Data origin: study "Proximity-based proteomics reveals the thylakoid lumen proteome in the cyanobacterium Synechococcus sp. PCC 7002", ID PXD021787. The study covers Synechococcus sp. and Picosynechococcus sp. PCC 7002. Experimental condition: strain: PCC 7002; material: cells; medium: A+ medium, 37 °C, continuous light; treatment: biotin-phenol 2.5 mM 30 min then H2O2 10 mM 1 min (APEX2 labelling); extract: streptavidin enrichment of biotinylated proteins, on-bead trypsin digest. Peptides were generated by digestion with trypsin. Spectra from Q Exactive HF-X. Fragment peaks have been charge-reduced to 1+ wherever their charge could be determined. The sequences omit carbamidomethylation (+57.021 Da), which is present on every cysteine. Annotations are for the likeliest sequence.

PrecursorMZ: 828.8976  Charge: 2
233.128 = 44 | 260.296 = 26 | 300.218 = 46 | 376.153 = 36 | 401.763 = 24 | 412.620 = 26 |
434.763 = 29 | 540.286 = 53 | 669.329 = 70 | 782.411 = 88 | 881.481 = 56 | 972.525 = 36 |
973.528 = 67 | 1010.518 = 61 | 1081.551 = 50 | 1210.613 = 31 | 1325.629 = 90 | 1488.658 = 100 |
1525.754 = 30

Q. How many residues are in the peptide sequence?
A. Residue count: 14.

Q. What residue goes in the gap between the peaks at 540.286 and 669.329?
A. Here the gap is 129.043, a match for glutamate (E) with its residue mass of 129.043.

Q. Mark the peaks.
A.
mz,ion
540.286,y4
669.329,y5
782.411,y6
881.481,y7
1010.518,y8
1081.551,y9
1325.629,y11

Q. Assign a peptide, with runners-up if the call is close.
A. APYDEAEVIEHLDR [0.99]

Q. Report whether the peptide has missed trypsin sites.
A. Zero missed sites.

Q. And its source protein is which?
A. Phycobilisome 32.3 kDa linker polypeptide, phycocyanin-associated, rod (cpcC, Q05237, Picosynechococcus sp.), residues 106 to 119.